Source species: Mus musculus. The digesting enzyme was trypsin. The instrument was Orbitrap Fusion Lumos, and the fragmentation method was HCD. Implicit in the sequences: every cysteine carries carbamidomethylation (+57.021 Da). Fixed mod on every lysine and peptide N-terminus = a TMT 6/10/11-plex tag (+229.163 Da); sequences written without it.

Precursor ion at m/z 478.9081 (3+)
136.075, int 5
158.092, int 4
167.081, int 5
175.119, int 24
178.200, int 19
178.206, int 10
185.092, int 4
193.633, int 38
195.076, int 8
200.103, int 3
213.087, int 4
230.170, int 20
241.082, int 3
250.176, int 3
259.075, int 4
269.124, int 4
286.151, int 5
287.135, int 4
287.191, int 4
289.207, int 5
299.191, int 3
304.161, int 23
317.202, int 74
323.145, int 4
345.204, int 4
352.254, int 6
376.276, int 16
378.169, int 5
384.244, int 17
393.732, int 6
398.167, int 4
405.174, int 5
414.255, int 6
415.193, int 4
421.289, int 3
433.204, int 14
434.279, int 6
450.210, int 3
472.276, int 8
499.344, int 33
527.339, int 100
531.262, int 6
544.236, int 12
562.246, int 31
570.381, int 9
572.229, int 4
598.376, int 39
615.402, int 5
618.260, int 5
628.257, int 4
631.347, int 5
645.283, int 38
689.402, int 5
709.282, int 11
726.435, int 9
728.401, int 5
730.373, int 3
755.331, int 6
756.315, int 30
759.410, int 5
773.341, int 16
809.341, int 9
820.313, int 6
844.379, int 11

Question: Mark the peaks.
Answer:
158.09  y1-NH3
175.12  y1
200.10  internal AQ
230.17  tag ion
286.15  y2-H2O
287.14  y2-NH3
289.21  a1
304.16  y2
317.20  b1
414.26  b2
415.19  y3-H2O
433.20  y3
499.34  a3
527.34  b3
544.24  y4-H2O
562.25  y4
570.38  a4
598.38  b4
645.28  y5-CH4SO
709.28  y5
726.44  b5
773.34  y6-CH4SO
820.31  y6-NH3
844.38  y7-CH4SO

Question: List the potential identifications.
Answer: {"SPLAQM(ox)EEER": "near certain"}

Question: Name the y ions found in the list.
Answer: y1, y2, y3, y4 and y5.

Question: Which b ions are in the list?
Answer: b1, b2, b3, b4 and b5.